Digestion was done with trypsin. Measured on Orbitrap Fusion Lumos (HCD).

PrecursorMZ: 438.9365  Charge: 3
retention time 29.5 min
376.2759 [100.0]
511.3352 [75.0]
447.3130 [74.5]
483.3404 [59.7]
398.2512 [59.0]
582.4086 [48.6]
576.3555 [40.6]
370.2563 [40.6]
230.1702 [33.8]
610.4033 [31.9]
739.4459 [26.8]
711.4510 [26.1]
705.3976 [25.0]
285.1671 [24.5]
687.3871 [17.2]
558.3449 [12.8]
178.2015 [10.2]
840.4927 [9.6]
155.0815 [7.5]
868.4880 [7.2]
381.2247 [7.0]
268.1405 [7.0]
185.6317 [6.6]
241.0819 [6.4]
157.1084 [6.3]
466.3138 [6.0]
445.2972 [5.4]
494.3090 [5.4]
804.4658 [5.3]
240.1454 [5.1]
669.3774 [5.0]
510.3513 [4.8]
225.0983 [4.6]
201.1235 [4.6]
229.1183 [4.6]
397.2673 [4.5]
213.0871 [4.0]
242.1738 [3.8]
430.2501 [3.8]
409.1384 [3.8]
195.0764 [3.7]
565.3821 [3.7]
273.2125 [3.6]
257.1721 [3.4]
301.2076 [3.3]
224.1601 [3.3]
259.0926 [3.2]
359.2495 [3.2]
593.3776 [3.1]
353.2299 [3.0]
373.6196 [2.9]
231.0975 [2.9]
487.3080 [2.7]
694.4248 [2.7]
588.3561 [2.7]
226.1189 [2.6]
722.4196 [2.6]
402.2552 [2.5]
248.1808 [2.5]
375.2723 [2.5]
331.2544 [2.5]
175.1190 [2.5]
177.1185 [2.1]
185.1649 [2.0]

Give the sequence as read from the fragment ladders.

The uncharged mass of the precursor at m/z 438.9365 (3+) is 1313.788 Da.

In the y series, reading runs from the C-terminus and begins at water plus a proton (19.018):
y1 376.2759: +357.2581 = K(+229.16)
y2 447.3130: +71.0371 = A
y3 576.3555: +129.0425 = E
y4 705.3976: +129.0421 = E
y5 804.4658: +99.0682 = V
MH+ - last y ion: 510.33 = a gap that this step does not resolve

b series, N-terminal end first, starting from the mass of a proton (1.007):
b2 285.1671: +284.1598 = a gap consistent with Q + R
b3 398.2512: +113.0841 = L/I
b4 511.3352: +113.0840 = L/I
b5 610.4033: +99.0681 = V
b6 739.4459: +129.0426 = E
b7 868.4880: +129.0421 = E
From the final b ion to the full peptide (MH+, water subtracted): 428.30 = a gap consistent with A + K(+229.16)

Partial sequence: (284.1598 Da)LLVEEAK(+229.16). I and L are not distinguished.

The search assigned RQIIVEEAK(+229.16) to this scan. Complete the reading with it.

The gap of 284.1598 is RQ, calculated 284.160.
The whole peptide comes to 1313.787 Da, against 1313.788 measured.

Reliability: 0.99
Assignments: internal-VE-CO = 201.1235; y2++ = 224.1601; internal-VE = 229.1183; cleaved tag = 230.1702; internal-EE-CO = 231.0975; internal-EE-H2O = 241.0819; a2 = 257.1721; internal-EE = 259.0926; b2-NH3 = 268.1405; b2 = 285.1671; y1-NH3 = 359.2495; a3 = 370.2563; y1 = 376.2759; b3-NH3 = 381.2247; b3 = 398.2512; y2 = 447.3130; a4 = 483.3404; b4-NH3 = 494.3090; b4 = 511.3352; y3-H2O = 558.3449; y3 = 576.3555; a5 = 582.4086; b5-NH3 = 593.3776; b5 = 610.4033; y4-H2O = 687.3871; y4 = 705.3976; a6 = 711.4510; b6-NH3 = 722.4196; b6 = 739.4459; y5 = 804.4658; a7 = 840.4927; b7 = 868.4880